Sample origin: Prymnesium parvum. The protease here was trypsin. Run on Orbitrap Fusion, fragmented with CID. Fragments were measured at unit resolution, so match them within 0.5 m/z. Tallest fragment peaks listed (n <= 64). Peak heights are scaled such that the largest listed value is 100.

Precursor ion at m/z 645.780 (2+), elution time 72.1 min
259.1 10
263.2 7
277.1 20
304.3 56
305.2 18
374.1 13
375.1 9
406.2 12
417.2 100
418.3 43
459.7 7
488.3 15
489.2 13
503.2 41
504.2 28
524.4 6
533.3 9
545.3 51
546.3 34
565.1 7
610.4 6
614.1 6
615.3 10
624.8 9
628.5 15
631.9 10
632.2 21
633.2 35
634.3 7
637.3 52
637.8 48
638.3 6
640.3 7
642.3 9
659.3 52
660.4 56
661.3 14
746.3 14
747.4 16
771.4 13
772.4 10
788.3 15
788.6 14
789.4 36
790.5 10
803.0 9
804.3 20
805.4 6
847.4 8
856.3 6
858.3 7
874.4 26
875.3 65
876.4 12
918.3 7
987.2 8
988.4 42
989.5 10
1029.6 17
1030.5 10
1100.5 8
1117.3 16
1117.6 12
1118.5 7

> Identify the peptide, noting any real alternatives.
[Gln->pyro-Glu]-QDFEENGALER
How sure: firm

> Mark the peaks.
304.3: y2
374.1: b3
417.2: y3
459.7: y8(2+)
488.3: y4
503.2: b4
545.3: y5
614.1: b5-H2O
615.3: b5-NH3
632.2: b5
637.3: precursor-H2O(2+)
642.3: y6-NH3
659.3: y6
746.3: b6
771.4: y7-NH3
788.3: y7
856.3: b8-H2O
874.4: b8

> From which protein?
Vacuolar proton pump subunit B (AB1Y20_020079, A0AB34JWJ6), residues 223 to 233.

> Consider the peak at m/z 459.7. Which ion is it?
The ion y8(2+) accounts for m/z 459.7: the last 8 residues (EENGALER), charge 2+.